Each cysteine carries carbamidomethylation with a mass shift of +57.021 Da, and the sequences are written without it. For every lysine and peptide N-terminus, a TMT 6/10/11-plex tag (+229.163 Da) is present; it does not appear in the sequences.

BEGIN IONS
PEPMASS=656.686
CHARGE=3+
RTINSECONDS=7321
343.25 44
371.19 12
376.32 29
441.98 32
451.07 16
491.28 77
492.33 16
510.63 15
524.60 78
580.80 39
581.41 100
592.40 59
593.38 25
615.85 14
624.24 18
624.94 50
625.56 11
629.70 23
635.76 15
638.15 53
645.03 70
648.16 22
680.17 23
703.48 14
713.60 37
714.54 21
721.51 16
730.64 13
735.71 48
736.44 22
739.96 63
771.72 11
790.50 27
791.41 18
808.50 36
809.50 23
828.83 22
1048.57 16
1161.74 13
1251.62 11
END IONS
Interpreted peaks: 376.32 [y1 +K], 491.28 [y2 +D], 592.40 [y3 +T], 721.51 [y4 +E], 808.50 [y5 +S], 343.25 [b1 +I], 451.07 [b6++], 524.60 [b7++ +F], 580.80 [b8++ +L], 703.48 [y4-H2O], 790.50 [y5-H2O], 736.44 [b5-NH3], 441.98 [b6-H2O++], 730.64 [b11-H2O++], 624.24 [b9++ or b4], 492.33 [y2 isotope], 593.38 [y3 isotope], 809.50 [y5 isotope]
First choice: IPPSEM[+15.9949]FLSETDK
Match confidence: 99%
Modifications: oxidation on M6; Formula: C82[13C]8H144N16[15N]2O28S; Calculated monoisotopic mass: 1967.0327 Da; Share of listed intensity explained: 47%; Bond coverage: 8 of 12; Protein's organism: Homo sapiens; Precursor neutral mass: 1967.036 Da

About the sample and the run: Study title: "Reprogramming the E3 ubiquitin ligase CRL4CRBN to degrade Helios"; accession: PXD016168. The origin of the sample is Homo sapiens. Recorded for this sample: run type: fraction series; strain: Jurkat; material: cells; health: T-cell acute lymphoblastic leukemia cell line; time: 4 hours; tmt channels: vehicle (DMSO) x3, ALV1 1 µM, ALV2 1 µM; fraction: 12. Digestion: trypsin. Fragment spectra were generated by CID and measured on Orbitrap Fusion Lumos. The fragment scans are low resolution (about ±0.5 m/z).